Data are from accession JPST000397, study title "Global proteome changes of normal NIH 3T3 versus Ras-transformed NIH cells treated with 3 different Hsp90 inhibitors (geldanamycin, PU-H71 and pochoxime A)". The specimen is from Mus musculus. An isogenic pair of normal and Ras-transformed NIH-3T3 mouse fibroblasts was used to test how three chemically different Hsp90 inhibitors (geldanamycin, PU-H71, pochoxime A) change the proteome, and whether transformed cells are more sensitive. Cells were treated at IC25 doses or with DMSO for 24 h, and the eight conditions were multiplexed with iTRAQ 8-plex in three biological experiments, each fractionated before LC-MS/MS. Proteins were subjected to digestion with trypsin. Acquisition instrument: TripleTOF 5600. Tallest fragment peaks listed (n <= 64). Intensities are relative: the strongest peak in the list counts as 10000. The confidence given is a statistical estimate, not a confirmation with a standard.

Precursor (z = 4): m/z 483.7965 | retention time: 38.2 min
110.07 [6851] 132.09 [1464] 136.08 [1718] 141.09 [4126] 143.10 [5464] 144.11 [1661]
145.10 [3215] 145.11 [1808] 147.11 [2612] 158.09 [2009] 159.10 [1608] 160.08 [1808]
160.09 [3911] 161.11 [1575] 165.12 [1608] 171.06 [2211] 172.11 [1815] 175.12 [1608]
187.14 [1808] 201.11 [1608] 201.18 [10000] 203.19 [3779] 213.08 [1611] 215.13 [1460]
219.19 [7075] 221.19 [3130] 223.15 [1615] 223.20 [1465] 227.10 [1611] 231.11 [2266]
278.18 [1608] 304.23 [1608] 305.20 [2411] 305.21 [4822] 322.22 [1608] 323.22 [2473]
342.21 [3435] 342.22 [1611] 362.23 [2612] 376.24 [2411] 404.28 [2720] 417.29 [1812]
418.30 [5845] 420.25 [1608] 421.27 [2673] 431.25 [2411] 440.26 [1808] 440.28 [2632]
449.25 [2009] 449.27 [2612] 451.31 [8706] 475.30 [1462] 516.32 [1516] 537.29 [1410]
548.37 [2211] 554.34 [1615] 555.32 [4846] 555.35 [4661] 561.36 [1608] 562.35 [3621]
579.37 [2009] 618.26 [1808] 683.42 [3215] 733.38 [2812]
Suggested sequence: [iTRAQ8plex]-LHQLTETLIQK[iTRAQ8plex]
Conf.: 99%
Other candidates: none
Modified residues: an iTRAQ 8-plex tag on the N-terminus and an iTRAQ 8-plex tag on K11
Monoisotopic mass: 1931.1665 Da
Intensity explained: 32%
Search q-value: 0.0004
Species: Mus musculus
Neutral mass: 1931.157 Da
Assigned peaks: {"451.31": "y1", "579.37": "y2", "418.30": "b1", "555.35": "b2", "278.18": "b2++", "683.42": "b3", "342.21": "b3++", "449.27": "b5++", "561.36": "y2-H2O", "562.35": "y2-NH3", "440.28": "b5-H2O++", "555.32": "b7-H2O++", "110.07": "imm H", "305.21": "cleaved tag"}